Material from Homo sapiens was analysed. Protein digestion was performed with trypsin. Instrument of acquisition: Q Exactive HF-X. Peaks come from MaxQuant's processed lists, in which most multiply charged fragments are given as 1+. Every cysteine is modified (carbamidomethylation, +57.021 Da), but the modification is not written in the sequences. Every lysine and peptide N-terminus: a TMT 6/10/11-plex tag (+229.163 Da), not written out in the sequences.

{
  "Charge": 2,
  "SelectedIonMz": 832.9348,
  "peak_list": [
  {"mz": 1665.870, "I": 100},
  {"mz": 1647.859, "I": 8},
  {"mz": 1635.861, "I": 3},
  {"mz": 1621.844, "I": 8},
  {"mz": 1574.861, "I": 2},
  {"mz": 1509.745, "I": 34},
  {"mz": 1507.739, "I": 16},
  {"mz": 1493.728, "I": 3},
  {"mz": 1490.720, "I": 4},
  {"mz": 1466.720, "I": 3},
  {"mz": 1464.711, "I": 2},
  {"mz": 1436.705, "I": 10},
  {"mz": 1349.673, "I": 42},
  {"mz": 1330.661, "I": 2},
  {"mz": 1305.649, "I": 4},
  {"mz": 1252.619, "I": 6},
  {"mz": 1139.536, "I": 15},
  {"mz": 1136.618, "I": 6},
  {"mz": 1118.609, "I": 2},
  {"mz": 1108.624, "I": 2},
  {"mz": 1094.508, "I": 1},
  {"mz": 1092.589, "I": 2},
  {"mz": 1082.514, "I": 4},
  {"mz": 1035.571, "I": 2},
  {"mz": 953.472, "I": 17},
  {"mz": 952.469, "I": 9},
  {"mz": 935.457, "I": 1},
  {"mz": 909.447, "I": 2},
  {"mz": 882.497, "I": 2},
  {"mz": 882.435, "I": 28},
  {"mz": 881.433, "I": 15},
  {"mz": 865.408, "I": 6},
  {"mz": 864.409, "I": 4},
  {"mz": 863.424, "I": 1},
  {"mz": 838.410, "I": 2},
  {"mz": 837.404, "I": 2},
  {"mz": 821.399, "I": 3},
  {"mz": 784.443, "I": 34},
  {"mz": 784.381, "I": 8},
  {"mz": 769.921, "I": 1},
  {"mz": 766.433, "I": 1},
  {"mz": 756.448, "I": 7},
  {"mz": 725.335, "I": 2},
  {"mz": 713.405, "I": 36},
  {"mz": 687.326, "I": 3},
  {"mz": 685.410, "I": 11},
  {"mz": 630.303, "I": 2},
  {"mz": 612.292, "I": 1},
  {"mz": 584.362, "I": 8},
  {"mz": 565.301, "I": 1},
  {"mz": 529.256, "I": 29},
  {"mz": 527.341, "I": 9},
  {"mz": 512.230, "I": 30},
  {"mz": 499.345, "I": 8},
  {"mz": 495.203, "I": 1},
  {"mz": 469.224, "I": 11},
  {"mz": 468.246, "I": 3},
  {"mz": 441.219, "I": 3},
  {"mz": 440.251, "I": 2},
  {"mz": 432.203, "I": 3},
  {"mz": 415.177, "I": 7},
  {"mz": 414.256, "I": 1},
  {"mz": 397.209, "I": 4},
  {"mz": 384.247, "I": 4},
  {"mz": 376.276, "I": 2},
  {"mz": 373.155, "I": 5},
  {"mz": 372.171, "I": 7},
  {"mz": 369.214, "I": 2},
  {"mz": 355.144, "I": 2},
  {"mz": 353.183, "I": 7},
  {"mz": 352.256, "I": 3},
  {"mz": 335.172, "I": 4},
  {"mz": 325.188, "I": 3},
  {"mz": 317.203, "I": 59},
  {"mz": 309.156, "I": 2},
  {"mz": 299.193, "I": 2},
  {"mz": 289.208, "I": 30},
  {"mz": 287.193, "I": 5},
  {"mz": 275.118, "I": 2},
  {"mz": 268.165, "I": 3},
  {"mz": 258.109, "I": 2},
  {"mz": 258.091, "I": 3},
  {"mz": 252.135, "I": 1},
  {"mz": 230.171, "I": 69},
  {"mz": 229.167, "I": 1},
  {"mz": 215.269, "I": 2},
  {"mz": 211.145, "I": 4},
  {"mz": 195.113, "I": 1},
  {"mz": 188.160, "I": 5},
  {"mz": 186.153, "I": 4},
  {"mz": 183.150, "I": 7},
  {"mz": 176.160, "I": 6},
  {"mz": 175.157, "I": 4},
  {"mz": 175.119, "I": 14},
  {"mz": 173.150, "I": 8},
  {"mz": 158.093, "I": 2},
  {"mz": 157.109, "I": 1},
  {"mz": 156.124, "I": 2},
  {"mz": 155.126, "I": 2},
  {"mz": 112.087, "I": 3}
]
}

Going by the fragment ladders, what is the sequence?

Precursor record: m/z 832.9348 | charge 2+ | neutral mass 1663.855 Da.

The y ladder begins at 19.018 (water plus a proton) and is read from the C-terminus:
y1 175.119: +156.101 = R
y3 432.203: +257.084 = a mass that would fit C(+57.02) + P, or E + Q
y4 529.256: +97.053 = P
y5 630.303: +101.047 = T
y6 687.326: +57.023 = G
y7 784.381: +97.055 = P
y8 881.433: +97.052 = P
y9 952.469: +71.036 = A
From the final y ion to the whole peptide (MH+): 712.39 = unidentified residues

b ladder, read from the N-terminal end, beginning with a proton (1.007):
b1 317.203: +316.196 = S with the terminal +229.16
b2 414.256: +97.053 = P
b3 527.341: +113.085 = L/I
b4 584.362: +57.021 = G
b5 713.405: +129.043 = E
b6 784.443: +71.038 = A
b? 1035.571: +251.128 = unidentified residues
b? 1136.618: +101.047 = T

That gives SPLGEAPPGTP(257.084 Da)R; these steps do not settle the rest. Mass does not tell L from I, so L stands for either.

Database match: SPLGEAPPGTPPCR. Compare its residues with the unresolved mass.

- PC[+57.0215]: calculated 257.083, observed 257.084
Peptide mass: 1663.855 Da (calculated).

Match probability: 0.99
Fragment assignments: 175.119 (y1), 432.203 (y3), 529.256 (y4), 630.303 (y5), 687.326 (y6), 784.381 (y7), 881.433 (y8), 441.219 (y8^2+), 952.469 (y9), 317.203 (b1), 414.256 (b2), 527.341 (b3), 584.362 (b4), 713.405 (b5), 784.443 (b6), 1035.571 (b9), 1136.618 (b10), 157.109 (y1-H2O), 158.093 (y1-NH3), 415.177 (y3-NH3), 512.230 (y4-NH3), 612.292 (y5-H2O), 863.424 (y8-H2O), 864.409 (y8-NH3), 1330.661 (y13-H2O), 766.433 (b6-H2O), 1118.609 (b10-H2O), 289.208 (a1), 499.345 (a3), 685.410 (a5), 756.448 (a6), 1108.624 (a10), 252.135 (int(PPG)), 258.109 (int(GEA)), 268.165 (int(PLG)), 353.183 (int(PPGT)), 355.144 (int(PPC)), 397.209 (int(PLGE)), 468.246 (int(PLGEA)), 565.301 (int(PLGEAP)), 112.087 (Imm-R-NH3), 230.171 (whole tag)